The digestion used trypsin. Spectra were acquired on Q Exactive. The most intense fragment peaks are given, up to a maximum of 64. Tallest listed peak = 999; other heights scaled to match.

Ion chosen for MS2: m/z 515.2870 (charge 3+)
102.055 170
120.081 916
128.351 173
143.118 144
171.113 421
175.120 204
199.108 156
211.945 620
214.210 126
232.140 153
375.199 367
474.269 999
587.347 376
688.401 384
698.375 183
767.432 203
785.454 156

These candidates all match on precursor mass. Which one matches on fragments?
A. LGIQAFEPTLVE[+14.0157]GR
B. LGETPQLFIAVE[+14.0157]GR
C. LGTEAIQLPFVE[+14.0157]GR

The answer is LGIQAFEPTLVE[+14.0157]GR, option A. Count of matched b and y ions: 8 for A, 5 for B and 5 for C.

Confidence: 0.90
Peak labels: imm. E 102.055 | imm. F 120.081 | a(2) 143.118 | b(2) 171.113 | y(1) 175.120 | internal PT 199.108 | y(2) 232.140 | y(3) 375.199 | y(4) 474.269 | y(5) 587.347 | y(6) 688.401 | y(7)-H2O 767.432 | y(7) 785.454